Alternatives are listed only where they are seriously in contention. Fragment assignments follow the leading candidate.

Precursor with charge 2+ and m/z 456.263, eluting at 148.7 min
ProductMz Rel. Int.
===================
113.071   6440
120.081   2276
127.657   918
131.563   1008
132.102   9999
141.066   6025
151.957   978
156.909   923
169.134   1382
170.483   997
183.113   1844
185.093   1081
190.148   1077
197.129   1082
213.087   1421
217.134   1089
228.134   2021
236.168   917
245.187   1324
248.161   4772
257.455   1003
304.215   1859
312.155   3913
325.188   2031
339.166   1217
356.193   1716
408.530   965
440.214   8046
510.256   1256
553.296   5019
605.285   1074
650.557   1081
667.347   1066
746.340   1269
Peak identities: 132.102 y1, 169.134 internal PV-CO, 185.093 a2, 197.129 internal PV, 213.087 b2, 228.134 internal VQ, 245.187 y2, 312.155 b3, 325.188 internal PVQ, 356.193 internal QLN, 440.214 b4, 553.296 b5, 667.347 b6
Likeliest peptide: DPVQLNLL
Probability: 99%
Bonds covered: 6 of 7 | Precursor neutral mass: 910.511 Da | Peptide ends: one end was not made by the enzyme

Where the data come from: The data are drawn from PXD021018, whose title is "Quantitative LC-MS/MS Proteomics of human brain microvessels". Sampled organism(s): Homo sapiens. Recorded for this sample: material: brain microvessels; extract: tryptic peptides (FASP). Protein cleavage by trypsin. The mass spectrometer used was Q Exactive HF, with HCD as the fragmentation method.